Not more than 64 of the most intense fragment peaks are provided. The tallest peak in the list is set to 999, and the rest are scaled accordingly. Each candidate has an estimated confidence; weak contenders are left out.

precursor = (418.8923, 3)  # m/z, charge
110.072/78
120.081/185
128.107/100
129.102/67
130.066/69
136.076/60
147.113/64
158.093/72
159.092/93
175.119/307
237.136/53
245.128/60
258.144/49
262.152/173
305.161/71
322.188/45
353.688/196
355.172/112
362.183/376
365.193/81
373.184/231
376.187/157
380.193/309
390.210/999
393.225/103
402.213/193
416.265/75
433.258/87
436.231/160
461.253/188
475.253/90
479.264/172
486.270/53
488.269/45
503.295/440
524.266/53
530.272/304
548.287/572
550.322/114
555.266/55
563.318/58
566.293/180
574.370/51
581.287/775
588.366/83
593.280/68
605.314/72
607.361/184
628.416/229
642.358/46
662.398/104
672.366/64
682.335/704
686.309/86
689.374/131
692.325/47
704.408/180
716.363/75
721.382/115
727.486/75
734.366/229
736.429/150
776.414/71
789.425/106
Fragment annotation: 110.072 -> Imm-H; 158.093 -> y1-NH3; 159.092 -> Imm-W; 175.119 -> y1; 237.136 -> internal-HV; 245.128 -> y2-NH3; 262.152 -> y2; 362.183 -> b3-H2O; 373.184 -> y3-NH3; 380.193 -> b3; 390.210 -> y3; 461.253 -> b4-H2O; 479.264 -> b4; 486.270 -> y4-NH3; 503.295 -> y4; 548.287 -> b5-H2O; 563.318 -> y9^2+; 566.293 -> b5; 689.374 -> y5; 734.366 -> b6-H2O; 776.414 -> y6
Interpretation: EIHVSWLQSR
Certainty: 0.99
Runners-up: none
Molecular formula: C56H87N17O16 | Precursor error: +2.7 ppm | Share of listed intensity explained: 46% | Bonds covered: 8 of 9 | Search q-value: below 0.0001 | Protein: Uncharacterized protein (BN1205_027560, B6KRG4) | Residues: 1042-1051 | Organism: Toxoplasma gondii | Measured neutral mass: 1253.655 Da | Order not fixed by the main ion series: I2-H3

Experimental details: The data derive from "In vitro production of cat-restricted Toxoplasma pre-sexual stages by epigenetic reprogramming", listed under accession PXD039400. Organisms in this study: Homo sapiens and Toxoplasma gondii RH. Recorded for this sample: strain: RH AP2XII-1 mAID / AP2XI-2 mAID; material: infected human foreskin fibroblast cells; genotype: AP2XII-1 and AP2XI-2 conditional double knockdown (auxin-inducible degron); treatment: indole-3-acetic acid (AP2 depletion); time: 48 h; medium: DMEM with 10% fetal bovine serum. The peptides result from digestion with trypsin. Note that the instrument was Q Exactive HF.